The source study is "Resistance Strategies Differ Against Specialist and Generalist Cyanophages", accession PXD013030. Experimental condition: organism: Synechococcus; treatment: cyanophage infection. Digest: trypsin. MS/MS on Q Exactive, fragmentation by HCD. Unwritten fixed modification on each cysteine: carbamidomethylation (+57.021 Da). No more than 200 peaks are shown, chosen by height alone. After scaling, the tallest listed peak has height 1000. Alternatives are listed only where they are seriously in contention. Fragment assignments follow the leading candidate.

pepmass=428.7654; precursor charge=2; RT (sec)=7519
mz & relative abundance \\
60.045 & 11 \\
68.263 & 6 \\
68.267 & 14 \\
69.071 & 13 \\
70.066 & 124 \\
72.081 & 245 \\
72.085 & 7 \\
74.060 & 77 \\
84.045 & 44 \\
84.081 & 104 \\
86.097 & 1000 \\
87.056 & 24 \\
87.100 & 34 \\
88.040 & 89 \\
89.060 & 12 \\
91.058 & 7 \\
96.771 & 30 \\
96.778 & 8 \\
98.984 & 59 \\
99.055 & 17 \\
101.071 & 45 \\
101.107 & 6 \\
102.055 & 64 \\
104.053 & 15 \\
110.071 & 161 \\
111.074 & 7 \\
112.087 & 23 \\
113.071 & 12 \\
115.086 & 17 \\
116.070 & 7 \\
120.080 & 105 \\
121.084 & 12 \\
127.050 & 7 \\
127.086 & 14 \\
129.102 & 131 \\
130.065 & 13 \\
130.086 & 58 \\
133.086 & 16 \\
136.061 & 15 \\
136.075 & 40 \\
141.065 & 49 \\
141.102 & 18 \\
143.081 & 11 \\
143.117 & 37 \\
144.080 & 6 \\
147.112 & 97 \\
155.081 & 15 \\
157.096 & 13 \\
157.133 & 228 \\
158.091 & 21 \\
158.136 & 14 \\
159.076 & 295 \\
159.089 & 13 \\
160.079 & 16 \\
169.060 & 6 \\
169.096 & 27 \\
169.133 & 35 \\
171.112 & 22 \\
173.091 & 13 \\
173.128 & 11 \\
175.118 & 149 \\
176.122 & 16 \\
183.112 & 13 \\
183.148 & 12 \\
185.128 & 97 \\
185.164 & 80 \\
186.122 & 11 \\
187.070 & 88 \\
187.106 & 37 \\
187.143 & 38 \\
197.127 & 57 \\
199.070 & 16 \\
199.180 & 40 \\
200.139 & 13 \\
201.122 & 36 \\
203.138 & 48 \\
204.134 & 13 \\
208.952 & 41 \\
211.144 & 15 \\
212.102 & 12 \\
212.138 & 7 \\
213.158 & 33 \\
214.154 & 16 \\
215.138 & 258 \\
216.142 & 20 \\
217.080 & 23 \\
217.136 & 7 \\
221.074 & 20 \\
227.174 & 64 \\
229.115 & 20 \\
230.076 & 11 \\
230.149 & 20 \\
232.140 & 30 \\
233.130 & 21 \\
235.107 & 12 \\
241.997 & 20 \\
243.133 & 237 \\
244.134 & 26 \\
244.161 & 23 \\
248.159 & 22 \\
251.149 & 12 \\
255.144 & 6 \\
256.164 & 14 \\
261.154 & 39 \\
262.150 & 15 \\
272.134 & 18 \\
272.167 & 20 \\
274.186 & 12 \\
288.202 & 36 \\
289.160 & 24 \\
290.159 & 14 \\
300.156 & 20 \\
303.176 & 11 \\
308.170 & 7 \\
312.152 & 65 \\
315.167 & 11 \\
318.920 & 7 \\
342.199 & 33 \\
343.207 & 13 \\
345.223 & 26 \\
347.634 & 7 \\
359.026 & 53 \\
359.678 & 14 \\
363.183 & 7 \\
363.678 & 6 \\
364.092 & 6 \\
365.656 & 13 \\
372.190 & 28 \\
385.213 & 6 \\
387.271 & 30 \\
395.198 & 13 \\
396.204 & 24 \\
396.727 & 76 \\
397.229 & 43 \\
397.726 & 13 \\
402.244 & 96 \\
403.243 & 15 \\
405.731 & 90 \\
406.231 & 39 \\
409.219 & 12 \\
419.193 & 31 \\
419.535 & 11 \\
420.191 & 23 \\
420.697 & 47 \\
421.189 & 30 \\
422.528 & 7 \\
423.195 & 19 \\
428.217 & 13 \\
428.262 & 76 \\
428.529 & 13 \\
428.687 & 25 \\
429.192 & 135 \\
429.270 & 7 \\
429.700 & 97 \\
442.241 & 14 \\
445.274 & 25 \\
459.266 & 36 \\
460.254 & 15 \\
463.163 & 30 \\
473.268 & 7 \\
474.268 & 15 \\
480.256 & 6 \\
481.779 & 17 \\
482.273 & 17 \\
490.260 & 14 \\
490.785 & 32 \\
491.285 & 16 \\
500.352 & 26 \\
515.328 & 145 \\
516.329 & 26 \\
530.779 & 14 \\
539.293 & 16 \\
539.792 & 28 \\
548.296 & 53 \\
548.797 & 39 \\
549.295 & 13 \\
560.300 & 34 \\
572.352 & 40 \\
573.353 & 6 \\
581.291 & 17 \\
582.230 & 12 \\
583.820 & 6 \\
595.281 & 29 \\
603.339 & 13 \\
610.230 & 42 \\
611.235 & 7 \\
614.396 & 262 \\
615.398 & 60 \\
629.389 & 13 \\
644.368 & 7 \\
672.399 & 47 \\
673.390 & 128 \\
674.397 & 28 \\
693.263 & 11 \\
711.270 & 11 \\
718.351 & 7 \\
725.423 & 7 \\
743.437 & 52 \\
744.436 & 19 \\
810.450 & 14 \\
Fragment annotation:
y1+ 175.118
y2+ 289.160
y3+ 402.244
y4+ 515.328
y5+ 614.396
y6+ 743.437
b2+ 243.133
b3+ 342.199
y1-NH3+ 158.091
y2-NH3+ 272.134
y6-H2O+ 725.423
a2+ 215.138
imm V 72.081
imm E-H2O 84.045
imm L/I 86.097
imm N 87.056
imm E 102.055
imm R-NH3 112.087
imm L/I isotope 87.100
y1+ isotope 176.122
a2+ isotope 216.142
b2+ isotope 244.134
y3+ isotope 403.243
y4+ isotope 516.329
y5+ isotope 615.398
y6+ isotope 744.436
Top hit: LEVLLNR - firm, 99%
Calculated monoisotopic mass: 855.5178 Da | Mass error: -1.8 ppm | Share of listed intensity explained: 35% | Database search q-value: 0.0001